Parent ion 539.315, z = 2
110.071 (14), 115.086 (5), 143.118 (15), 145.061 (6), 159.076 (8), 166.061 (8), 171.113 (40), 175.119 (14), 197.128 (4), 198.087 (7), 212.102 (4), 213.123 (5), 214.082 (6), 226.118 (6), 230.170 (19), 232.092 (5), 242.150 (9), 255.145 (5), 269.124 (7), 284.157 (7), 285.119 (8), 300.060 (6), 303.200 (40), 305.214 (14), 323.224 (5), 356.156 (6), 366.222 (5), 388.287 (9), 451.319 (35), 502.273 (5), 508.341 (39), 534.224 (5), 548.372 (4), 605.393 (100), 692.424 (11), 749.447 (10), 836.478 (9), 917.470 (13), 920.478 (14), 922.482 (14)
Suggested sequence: VAASGSPGK[+304.2071] (secure, 99%)
Chemical formula: C40[13C]7H81N11[15N]2O15; Monoisotopic mass: 1076.6151 Da; Matched intensity: 57%; Bonds covered: 7 of 8; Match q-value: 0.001; From protein: Zinc finger CCCH-type antiviral protein 1 (Zc3hav1, Q3UPF5)
Peak identities: 143.118 is a2 | 145.061 is int(SG) | 159.076 is int(AS) | 171.113 is b2 | 214.082 is int(SGS-H2O) | 232.092 is int(SGS) | 242.150 is b3 | 305.214 is cleaved tag | 366.222 is y5-H2O^2 | 451.319 is y1 | 508.341 is y2 | 605.393 is y3 | 692.424 is y4 | 749.447 is y5 | 836.478 is y6

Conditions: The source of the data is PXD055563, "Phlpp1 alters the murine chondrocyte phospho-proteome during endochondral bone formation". The sample was obtained from Mus musculus. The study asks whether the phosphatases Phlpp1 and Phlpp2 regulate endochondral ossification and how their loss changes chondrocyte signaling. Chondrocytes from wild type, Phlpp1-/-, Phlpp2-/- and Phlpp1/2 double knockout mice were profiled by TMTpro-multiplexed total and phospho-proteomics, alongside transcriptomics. The sample: material: chondrocytes; extract: total protein (unenriched); fraction: 06. Digestion of the proteins employed trypsin. The data come from Orbitrap Fusion Lumos.